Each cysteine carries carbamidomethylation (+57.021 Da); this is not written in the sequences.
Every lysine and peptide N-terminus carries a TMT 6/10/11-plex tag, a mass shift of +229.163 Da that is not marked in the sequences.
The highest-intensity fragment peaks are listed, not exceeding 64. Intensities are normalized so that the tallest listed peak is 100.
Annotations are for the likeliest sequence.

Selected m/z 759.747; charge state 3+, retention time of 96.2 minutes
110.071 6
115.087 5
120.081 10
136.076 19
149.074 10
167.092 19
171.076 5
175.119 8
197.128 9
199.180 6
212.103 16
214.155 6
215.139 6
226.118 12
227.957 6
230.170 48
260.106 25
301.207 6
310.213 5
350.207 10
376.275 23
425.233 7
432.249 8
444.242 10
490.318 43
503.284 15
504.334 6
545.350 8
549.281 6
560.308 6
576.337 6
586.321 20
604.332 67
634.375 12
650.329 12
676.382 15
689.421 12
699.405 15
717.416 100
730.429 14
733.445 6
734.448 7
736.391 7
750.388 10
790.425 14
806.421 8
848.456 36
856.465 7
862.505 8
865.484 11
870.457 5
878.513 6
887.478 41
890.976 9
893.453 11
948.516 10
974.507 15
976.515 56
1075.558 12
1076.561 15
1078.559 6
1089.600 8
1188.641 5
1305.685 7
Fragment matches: 197.128 int TI-H2O, 212.103 int PN, 215.139 int TI, 230.170 cleaved tag, 260.106 int MQ, 301.207 b1, 376.275 y1, 432.249 b2, 444.242 y6++, 490.318 y2, 503.284 b3, 576.337 a4, 586.321 b4-H2O, 604.332 b4, 676.382 y4, 689.421 a5, 699.405 b5-H2O, 717.416 b5, 790.425 y5, 848.456 b6, 870.457 y6-NH3, 887.478 y6, 948.516 a7, 974.507 y7, 976.515 b7, 1075.558 y8, 1076.561 y8 13C, 1089.600 b8, 1188.641 y9
Top hit: AMATIMQIITSPNADNK
Confidence: 99%
Other possibilities: -
PTMs: only the fixed ones
Molecular formula: C92[13C]8H171N23[15N]2O30S2
Calculated mass: 2276.2274 Da
Share of listed intensity explained: 69%
Bond coverage: 15 of 16
From protein: GH01576p (msk, Q86NK4)
Residues: 413-429
Order not shown by the fragments: A14-D15

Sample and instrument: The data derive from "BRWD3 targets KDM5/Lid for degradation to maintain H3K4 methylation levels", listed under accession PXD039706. Species: Drosophila melanogaster. Experimental condition: material: embryos; time: 18-24 h after egg laying; extract: anti-HA immunoprecipitation; mixed conditions: BRWD3-HA IP and Oregon-R control IP, 3 replicates each. Digested with trypsin. Data were collected with HCD fragmentation on Orbitrap Fusion.